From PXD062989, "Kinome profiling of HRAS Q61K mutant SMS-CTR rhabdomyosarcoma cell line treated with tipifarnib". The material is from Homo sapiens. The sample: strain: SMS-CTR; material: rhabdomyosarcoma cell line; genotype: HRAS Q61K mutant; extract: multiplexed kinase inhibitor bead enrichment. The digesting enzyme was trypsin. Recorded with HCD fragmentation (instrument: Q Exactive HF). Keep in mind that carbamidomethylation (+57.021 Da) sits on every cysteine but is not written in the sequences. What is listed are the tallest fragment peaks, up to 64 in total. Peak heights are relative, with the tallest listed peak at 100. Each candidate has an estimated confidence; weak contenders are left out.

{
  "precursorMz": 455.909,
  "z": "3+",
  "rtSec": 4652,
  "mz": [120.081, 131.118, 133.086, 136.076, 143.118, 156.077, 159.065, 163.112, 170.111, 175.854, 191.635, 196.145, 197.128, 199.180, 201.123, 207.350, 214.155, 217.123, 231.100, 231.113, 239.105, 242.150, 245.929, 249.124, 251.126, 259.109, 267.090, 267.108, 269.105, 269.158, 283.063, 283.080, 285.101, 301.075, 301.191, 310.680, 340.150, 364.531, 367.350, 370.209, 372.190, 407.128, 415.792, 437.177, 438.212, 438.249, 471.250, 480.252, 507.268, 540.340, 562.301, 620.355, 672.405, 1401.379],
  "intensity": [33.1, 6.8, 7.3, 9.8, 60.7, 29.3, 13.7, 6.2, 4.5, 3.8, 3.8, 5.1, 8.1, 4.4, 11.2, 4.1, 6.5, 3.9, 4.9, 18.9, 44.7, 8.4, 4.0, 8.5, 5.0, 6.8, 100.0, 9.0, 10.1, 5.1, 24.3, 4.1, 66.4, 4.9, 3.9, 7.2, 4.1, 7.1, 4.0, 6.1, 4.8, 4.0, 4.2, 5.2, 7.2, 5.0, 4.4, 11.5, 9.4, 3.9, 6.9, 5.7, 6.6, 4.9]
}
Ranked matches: {"EFLQIDLHTLH": "99%"}
Calculated mass: 1364.7089 Da
Matched intensity: 19%
Bonds covered: 5 of 10
Source protein: Discoidin domain-containing receptor 2 (DDR2, Q16832)
Residues: 85-95
Species: Homo sapiens
Termini: one end was not made by the enzyme
Residues whose order the peaks leave open: E1-D6
Assignments:
* 120.081 = imm(F)
* 156.077 = y1
* 249.124 = a2
* 259.109 = b2-H2O
* 269.158 = y2
* 310.680 = y5++
* 370.209 = y3
* 372.190 = b3-H2O
* 480.252 = y8-NH3++
* 507.268 = y4
* 620.355 = y5